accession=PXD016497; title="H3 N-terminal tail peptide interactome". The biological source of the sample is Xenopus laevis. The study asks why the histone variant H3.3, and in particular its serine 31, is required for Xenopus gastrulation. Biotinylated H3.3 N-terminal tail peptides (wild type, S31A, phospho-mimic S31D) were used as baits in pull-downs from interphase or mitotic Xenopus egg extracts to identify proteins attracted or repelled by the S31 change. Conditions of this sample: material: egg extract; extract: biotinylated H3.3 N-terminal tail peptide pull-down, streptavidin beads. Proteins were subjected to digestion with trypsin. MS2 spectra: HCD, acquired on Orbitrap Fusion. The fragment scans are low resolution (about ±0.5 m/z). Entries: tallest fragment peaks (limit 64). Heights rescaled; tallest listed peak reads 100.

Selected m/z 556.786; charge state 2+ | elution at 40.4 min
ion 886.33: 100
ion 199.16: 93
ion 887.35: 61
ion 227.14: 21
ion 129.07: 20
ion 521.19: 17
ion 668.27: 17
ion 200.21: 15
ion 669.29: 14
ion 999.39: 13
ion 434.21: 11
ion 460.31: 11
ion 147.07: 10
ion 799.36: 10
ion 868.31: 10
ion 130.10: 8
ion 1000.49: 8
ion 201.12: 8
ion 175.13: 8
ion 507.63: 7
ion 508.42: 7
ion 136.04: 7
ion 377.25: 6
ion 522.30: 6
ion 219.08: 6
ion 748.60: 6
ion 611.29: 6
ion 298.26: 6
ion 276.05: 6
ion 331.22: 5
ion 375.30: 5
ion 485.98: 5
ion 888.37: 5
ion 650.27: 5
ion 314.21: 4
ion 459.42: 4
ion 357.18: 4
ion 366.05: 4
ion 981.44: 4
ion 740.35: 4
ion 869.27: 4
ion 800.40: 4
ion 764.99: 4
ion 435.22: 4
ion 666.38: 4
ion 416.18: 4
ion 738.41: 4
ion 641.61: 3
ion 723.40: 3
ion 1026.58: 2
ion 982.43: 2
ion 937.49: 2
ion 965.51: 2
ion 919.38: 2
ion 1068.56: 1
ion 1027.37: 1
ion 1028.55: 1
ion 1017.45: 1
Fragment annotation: [(147.07, "y1"), (276.05, "y2"), (377.25, "y3"), (434.21, "y4"), (521.19, "y5"), (668.27, "y6"), (799.36, "y7"), (886.33, "y8"), (999.39, "y9"), (227.14, "b2"), (314.21, "b3"), (129.07, "y1-H2O"), (416.18, "y4-H2O"), (650.27, "y6-H2O"), (868.31, "y8-H2O"), (981.44, "y9-H2O"), (199.16, "a2"), (435.22, "y4+i"), (522.30, "y5+i"), (800.40, "y7+i"), (887.35, "y8+i"), (1000.49, "y9+i")]
Potential peptides:
1. IISMFSGTEK (99%)
Chemical formula: C49H81N11O16S; Calculated mass: 1111.5583 Da; Backbone bonds with an ion: 9 of 9; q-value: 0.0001; Residues the ladder does not order: none